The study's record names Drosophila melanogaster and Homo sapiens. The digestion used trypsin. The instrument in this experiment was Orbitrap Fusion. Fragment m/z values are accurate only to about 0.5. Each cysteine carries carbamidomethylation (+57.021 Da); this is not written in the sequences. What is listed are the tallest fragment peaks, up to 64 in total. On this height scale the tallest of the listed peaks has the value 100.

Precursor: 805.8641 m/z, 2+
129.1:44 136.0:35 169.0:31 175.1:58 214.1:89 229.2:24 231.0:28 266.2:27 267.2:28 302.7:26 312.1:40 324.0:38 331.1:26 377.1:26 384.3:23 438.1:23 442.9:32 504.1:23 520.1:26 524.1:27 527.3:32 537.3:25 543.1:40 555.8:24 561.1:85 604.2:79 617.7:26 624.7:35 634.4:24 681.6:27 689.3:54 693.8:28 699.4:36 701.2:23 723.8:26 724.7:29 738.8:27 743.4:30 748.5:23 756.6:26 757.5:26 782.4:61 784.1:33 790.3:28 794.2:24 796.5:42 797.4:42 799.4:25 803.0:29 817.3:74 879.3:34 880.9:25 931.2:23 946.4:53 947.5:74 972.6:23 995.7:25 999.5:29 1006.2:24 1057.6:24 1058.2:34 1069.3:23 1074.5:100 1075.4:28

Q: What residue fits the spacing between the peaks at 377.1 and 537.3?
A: Gap of 160.2 observed, consistent with residue mass 160.0 for cysteine (C) with carbamidomethylation.

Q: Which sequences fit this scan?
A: VNYCQEQQGSLER
Certainty: secure

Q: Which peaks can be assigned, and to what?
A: 136.0 -> imm(Y), 175.1 -> y(1), 214.1 -> b(2), 377.1 -> b(3), 520.1 -> b(4)-NH3, 537.3 -> b(4), 561.1 -> y(5), 617.7 -> y(10)^2, 689.3 -> y(6), 699.4 -> y(11)^2, 756.6 -> y(12)^2, 794.2 -> b(6), 796.5 -> prec-H2O^2, 817.3 -> y(7), 946.4 -> y(8), 1074.5 -> y(9), 1075.4 -> y(9)+i

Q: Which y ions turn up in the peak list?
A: y1, y5, y6, y7, y8, y9, y10, y11 and y12.

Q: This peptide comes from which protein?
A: Structural maintenance of chromosomes protein (glu, Q9U6I2, Drosophila melanogaster), residues 804 to 816.